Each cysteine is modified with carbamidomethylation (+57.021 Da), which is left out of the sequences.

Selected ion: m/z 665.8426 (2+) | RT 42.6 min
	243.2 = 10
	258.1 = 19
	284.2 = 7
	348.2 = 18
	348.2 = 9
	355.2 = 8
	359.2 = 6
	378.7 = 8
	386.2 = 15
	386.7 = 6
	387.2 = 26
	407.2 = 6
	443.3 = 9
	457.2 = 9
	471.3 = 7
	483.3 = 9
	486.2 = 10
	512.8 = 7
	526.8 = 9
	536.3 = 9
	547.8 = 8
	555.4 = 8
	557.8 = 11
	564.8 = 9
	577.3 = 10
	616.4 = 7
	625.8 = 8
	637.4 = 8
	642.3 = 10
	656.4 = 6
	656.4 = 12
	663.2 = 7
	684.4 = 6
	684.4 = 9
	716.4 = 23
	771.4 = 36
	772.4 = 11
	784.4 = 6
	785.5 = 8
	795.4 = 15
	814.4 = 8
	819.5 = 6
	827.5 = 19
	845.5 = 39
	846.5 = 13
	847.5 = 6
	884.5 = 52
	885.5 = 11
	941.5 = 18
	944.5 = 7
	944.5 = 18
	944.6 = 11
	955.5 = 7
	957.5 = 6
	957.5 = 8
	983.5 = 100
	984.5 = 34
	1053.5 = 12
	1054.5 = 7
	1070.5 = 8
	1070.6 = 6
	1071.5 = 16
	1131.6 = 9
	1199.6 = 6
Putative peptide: [Acetyl]-SAGEVERLVSEL (prob. 99%)
Molecular formula: C56H95N15O22 | Calculated monoisotopic mass: 1329.6776 Da | Share of listed intensity explained: 59% | Bonds covered: 9 of 11 | From protein: Pre-mRNA 3'-end-processing factor FIP1 (FIP1L1, Q6UN15) | Organism: Homo sapiens | Neutral mass: 1329.671 Da
Identified fragments:
	243.2 = 10 y2-H2O
	258.1 = 19 b3
	284.2 = 7 n/a
	348.2 = 18 y3
	348.2 = 9 n/a
	355.2 = 8 n/a
	359.2 = 6 a4
	378.7 = 8 n/a
	386.2 = 15 b7++
	386.7 = 6 n/a
	387.2 = 26 b4
	407.2 = 6 n/a
	443.3 = 9 n/a
	457.2 = 9 n/a
	471.3 = 7 n/a
	483.3 = 9 n/a
	486.2 = 10 b5
	512.8 = 7 n/a
	526.8 = 9 n/a
	536.3 = 9 n/a
	547.8 = 8 n/a
	555.4 = 8 n/a
	557.8 = 11 n/a
	564.8 = 9 n/a
	577.3 = 10 n/a
	616.4 = 7 n/a
	625.8 = 8 n/a
	637.4 = 8 n/a
	642.3 = 10 n/a
	656.4 = 6 n/a
	656.4 = 12 n/a
	663.2 = 7 n/a
	684.4 = 6 n/a
	684.4 = 9 n/a
	716.4 = 23 y6
	771.4 = 36 b7
	772.4 = 11 b7 isotope
	784.4 = 6 n/a
	785.5 = 8 n/a
	795.4 = 15 n/a
	814.4 = 8 n/a
	819.5 = 6 n/a
	827.5 = 19 y7-H2O
	845.5 = 39 y7
	846.5 = 13 y7 isotope
	847.5 = 6 n/a
	884.5 = 52 b8
	885.5 = 11 b8 isotope
	941.5 = 18 n/a
	944.5 = 7 n/a
	944.5 = 18 y8
	944.6 = 11 n/a
	955.5 = 7 a9
	957.5 = 6 n/a
	957.5 = 8 n/a
	983.5 = 100 b9
	984.5 = 34 b9 isotope
	1053.5 = 12 b10-NH3
	1054.5 = 7 b10-NH3 isotope
	1070.5 = 8 b10
	1070.6 = 6 n/a
	1071.5 = 16 n/a
	1131.6 = 9 n/a
	1199.6 = 6 b11

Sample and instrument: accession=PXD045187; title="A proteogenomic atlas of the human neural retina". Biological source: Homo sapiens. The sample: material: neural retina; clinical group: healthy (no visual impairment). The proteins underwent chymotrypsin digestion. Acquired on timsTOF Pro 2. MS2 resolution: low (0.5 m/z tolerance).